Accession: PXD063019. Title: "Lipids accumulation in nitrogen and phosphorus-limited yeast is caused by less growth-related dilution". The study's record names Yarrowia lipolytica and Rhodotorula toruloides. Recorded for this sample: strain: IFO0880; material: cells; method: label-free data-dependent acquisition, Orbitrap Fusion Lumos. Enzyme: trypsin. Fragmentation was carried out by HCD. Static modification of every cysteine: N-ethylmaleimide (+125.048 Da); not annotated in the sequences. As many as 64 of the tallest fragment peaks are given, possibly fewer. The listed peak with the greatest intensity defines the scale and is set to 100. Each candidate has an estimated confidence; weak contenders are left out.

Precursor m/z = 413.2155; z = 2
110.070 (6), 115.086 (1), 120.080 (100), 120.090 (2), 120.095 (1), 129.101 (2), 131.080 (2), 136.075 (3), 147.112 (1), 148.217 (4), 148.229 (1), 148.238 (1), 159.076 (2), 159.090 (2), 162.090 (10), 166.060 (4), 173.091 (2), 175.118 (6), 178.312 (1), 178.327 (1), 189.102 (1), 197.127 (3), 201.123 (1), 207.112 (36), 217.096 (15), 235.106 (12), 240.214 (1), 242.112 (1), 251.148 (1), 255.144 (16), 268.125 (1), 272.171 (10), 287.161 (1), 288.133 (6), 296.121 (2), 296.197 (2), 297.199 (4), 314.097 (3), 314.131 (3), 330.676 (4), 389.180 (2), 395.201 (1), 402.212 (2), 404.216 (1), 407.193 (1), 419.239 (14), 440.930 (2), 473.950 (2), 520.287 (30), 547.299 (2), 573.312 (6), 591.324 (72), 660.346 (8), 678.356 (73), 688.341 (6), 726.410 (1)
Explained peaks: imm. F = 120.080 | int. SA-CO = 131.080 | int. SA = 159.076 | int. AT = 173.091 | y1 = 175.118 | a2 = 207.112 | b2-H2O = 217.096 | b2 = 235.106 | y2-NH3 = 255.144 | y2 = 272.171 | y5-H2O^2 = 287.161 | b3-H2O = 288.133 | y6-H2O^2 = 330.676 | b4-H2O = 389.180 | y3-NH3 = 402.212 | b4 = 407.193 | y3 = 419.239 | y4 = 520.287 | y5-H2O = 573.312 | y5 = 591.324 | y6-H2O = 660.346 | y6 = 678.356
Proposed peptides:
1. FSATFPR (0.99)
Mods: none
Theoretical neutral mass: 824.4181 Da
Precursor error: -2.0 ppm
Explained intensity: 84%
Termini: one end was not made by the enzyme